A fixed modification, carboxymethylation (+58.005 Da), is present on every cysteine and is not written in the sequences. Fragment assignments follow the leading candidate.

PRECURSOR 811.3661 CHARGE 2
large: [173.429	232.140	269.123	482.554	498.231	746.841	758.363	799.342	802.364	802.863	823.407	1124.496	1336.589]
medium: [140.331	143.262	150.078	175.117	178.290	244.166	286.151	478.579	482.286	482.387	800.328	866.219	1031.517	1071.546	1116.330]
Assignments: 175.12 = y1, 232.14 = y2, 823.41 = y7, 1124.50 = y9, 1336.59 = y11, 746.84 = y12²⁺, 286.15 = b2, 498.23 = b4, 799.34 = b6, 269.12 = b2-NH3, 802.36 = p-H2O²⁺, 802.86 = p-NH3²⁺
Proposed peptide: ERPDWDYTTPEGR - high, 99%
PTMs: none; Theoretical neutral mass: 1620.7168 Da; Error: +0.5 ppm; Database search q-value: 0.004; Measured neutral mass: 1620.718 Da; Cleavage: one end was not made by the enzyme

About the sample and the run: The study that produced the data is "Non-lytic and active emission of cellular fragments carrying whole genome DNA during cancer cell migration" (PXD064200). Sample from Mus musculus. EV proteins from 200 ml conditioned medium; 20 µg in-gel stacking, DTT reduction, alkylation, trypsin; C18 nanoLC 3 h gradient; Orbitrap Fusion DDA, MS1 120k, HCD 15k, top speed. Cleavage enzyme: trypsin. Analysis was carried out on Orbitrap Fusion.